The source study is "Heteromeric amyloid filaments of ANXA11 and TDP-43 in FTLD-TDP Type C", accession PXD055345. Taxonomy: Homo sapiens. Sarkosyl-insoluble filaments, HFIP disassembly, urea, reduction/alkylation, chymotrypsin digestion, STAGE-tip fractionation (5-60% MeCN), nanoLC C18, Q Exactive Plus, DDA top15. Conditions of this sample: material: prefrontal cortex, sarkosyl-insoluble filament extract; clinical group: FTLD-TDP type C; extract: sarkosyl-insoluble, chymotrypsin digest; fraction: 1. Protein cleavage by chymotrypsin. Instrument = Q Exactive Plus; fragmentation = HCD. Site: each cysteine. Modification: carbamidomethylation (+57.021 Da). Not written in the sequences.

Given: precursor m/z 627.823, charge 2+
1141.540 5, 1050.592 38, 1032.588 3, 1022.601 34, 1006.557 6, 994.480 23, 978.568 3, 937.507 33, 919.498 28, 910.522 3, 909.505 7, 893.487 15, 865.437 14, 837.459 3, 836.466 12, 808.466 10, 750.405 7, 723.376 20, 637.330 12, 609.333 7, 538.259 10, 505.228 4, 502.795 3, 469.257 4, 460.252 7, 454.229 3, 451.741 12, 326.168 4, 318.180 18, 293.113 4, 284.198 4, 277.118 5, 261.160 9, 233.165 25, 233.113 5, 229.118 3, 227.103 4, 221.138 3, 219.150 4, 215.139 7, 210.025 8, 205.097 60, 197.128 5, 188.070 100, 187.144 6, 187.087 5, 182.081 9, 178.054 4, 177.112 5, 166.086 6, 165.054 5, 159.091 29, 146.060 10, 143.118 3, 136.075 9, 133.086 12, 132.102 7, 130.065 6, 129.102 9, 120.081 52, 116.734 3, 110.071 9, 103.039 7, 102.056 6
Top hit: LFEDIVAREY (confident)
Elemental formula: C58H87N13O18; Calculated mass: 1253.6292 Da; Intensity explained: 24%; Cleavages seen: 7 of 9; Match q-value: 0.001; Specificity: one end was not made by the enzyme
Peak assignments: 102.056 is Imm-E | 120.081 is Imm-F | 136.075 is Imm-Y | 182.081 is y1 | 233.165 is a2 | 261.160 is b2 | 284.198 is internal-IVA | 293.113 is y2-18 | 505.228 is b4 | 538.259 is y4 | 637.330 is y5 | 750.405 is y6 | 865.437 is y7 | 994.480 is y8 | 1141.540 is y9